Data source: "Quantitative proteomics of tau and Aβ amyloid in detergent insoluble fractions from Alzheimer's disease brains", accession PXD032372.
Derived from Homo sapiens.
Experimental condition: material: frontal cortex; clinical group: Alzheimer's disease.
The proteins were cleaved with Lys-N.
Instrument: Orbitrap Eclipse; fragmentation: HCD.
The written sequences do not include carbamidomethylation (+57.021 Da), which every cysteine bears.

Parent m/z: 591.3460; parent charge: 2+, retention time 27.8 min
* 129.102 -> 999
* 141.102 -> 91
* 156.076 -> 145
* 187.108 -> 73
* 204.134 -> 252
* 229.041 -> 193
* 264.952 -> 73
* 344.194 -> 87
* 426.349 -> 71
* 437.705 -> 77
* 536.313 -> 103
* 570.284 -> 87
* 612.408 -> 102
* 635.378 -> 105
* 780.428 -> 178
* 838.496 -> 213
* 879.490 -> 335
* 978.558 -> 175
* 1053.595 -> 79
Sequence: KSQPEPLVVKG
P(correct): 0.99
Runners-up: none close
Monoisotopic mass: 1180.6816 Da | Explained intensity: 49% | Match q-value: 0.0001 | Order not fixed by the main ion series: S2-Q3, P4-E5, P6-L7, K10-G11
Interpreted peaks: 879.490 [b8], 204.134 [y2], 838.496 [y8], 780.428 [b7], 978.558 [b9], 635.378 [internal-PEPLVV], 612.408 [y6], 344.194 [b3], 570.284 [b5], 1053.595 [y10], 187.108 [y2-NH3]